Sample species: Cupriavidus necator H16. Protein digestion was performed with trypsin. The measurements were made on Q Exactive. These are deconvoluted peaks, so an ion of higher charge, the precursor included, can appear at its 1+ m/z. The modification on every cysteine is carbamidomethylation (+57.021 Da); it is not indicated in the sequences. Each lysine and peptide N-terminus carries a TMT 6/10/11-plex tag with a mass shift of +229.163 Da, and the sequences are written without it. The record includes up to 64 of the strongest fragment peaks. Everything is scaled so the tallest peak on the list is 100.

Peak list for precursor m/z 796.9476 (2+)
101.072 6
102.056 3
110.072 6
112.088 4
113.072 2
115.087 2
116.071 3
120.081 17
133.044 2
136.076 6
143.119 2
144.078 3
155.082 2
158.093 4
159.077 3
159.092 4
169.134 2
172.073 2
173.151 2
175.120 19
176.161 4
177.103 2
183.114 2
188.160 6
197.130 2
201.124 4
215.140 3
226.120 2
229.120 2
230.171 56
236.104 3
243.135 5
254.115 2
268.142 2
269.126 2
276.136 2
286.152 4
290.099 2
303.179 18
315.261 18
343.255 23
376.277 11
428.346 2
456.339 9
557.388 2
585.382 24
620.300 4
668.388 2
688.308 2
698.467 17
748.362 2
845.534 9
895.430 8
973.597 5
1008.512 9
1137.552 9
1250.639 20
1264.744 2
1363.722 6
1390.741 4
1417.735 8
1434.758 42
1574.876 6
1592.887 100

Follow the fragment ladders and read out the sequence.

At charge 2+, a precursor m/z of 796.9476 gives a neutral mass of 1591.881 Da.

From the C-terminus, the y series, with water plus one proton (19.018) as its origin:
y1 175.120: +156.102 = R
y2 303.179: +128.059 = Q
y(n) 620.300: +317.121 = a gap (could be M + W, in either order)
y(n) 748.362: +128.062 = Q
y(n) 895.430: +147.068 = F
y(n) 1008.512: +113.082 = L/I
y(n) 1137.552: +129.040 = E
y(n) 1250.639: +113.087 = L/I
Difference between MH+ and the last y ion: 342.25 = L/I with the terminal +229.16

From the N-terminus, the b series, with one proton (1.007) as its origin:
b1 343.255: +342.248 = L/I with the terminal +229.16
b2 456.339: +113.084 = L/I
b3 585.382: +129.043 = E
b4 698.467: +113.085 = L/I
b5 845.534: +147.067 = F
b6 973.597: +128.063 = Q

From these steps alone: LLELFQ<gap 317.121>QR. Leu and Ile weigh the same, so both are written L.

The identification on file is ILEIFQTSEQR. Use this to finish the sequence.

317.121 = TSE (calculated 317.122)
Calculated mass 1591.877 Da; observed 1591.881 Da.

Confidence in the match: 0.99
Annotated peaks: 175.120 = y1 +R | 303.179 = y2 +Q | 620.300 = y5 +TSE | 748.362 = y6 +Q | 895.430 = y7 +F | 1008.512 = y8 +I | 1137.552 = y9 +E | 1250.639 = y10 +L | 343.255 = b1 +I | 456.339 = b2 +L | 585.382 = b3 +E | 698.467 = b4 +I | 845.534 = b5 +F | 973.597 = b6 +Q | 158.093 = y1-NH3 | 286.152 = y2-NH3 | 315.261 = a1 | 428.346 = a2 | 557.388 = a3 | 1592.887 = precursor | 101.072 = imm(Q) | 102.056 = imm(E) | 112.088 = imm(R-NH3) | 120.081 = imm(F) | 230.171 = intact tag